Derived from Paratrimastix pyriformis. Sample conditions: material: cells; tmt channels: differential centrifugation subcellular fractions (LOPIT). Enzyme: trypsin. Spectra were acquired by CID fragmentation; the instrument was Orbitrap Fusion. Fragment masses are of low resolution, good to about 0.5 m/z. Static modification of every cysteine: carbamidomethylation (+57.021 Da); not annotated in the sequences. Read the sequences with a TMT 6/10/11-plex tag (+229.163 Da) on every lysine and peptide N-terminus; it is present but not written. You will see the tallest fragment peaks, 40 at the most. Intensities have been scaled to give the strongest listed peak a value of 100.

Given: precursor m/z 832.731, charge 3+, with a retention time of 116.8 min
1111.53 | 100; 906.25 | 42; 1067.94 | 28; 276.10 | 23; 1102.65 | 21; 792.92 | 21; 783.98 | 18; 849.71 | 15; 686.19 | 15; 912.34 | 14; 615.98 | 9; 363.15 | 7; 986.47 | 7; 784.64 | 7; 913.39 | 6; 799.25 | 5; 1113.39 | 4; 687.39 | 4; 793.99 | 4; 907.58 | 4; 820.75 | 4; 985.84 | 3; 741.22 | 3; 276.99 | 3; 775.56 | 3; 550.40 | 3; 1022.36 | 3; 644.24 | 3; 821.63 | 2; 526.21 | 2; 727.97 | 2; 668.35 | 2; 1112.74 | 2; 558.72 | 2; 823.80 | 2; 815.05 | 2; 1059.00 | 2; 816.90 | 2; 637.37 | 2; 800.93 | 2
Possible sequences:
- AVHEAESYNGPSILICYSPC: 99%
Modified residues: only the fixed ones
Formula: C106[13C]4H167N26[15N]O35S2
Bonds covered: 9 of 19
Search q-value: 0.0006
Peak annotations: y2 = 276.10, y3 = 363.15, y4 = 526.21, b8 2+ = 558.72, b9 2+ = 615.98, b10 2+ = 644.24, y5 = 686.19, b13-H2O 2+ = 783.98, b13 2+ = 792.92, y6 = 799.25, b14 2+ = 849.71, b15 2+ = 906.25, y7 = 912.34, y7 13C = 913.39, b16 2+ = 986.47, b17 2+ = 1067.94, b18 2+ = 1111.53